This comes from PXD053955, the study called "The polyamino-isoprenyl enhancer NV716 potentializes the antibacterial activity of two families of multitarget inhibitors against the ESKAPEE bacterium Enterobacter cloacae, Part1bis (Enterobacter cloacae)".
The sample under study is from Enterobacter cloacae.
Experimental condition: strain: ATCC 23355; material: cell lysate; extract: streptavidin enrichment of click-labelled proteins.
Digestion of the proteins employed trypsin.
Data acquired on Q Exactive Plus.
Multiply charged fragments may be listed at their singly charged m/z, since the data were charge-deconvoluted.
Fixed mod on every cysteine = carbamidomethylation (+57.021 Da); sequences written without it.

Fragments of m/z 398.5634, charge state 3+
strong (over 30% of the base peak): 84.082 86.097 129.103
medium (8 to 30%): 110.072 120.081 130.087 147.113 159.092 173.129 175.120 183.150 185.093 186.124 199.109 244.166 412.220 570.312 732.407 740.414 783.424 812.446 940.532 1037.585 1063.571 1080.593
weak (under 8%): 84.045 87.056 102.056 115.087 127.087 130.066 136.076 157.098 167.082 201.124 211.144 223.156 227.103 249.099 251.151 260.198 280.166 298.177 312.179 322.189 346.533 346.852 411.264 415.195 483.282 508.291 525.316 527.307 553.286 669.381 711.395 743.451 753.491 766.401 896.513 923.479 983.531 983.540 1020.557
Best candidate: IPSINVSK(carb)HR (0.90)
Molecular formula: C51H88N18O15
Precursor error: +0.6 ppm
Matched intensity: 41%
Cleavages seen: 9 of 9
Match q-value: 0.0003
Annotation: 175.120 = y1; 312.179 = y2; 483.282 = y3; 570.312 = y4; 669.381 = y5; 783.424 = y6; 896.513 = y7; 983.540 = y8; 1080.593 = y9; 211.144 = b2; 298.177 = b3; 411.264 = b4; 553.286 = y4-NH3; 766.401 = y6-NH3; 1063.571 = y9-NH3; 280.166 = b3-H2O; 183.150 = a2; 412.220 = int. PSIN; 86.097 = L/I immonium; 87.056 = N immonium; 110.072 = H immonium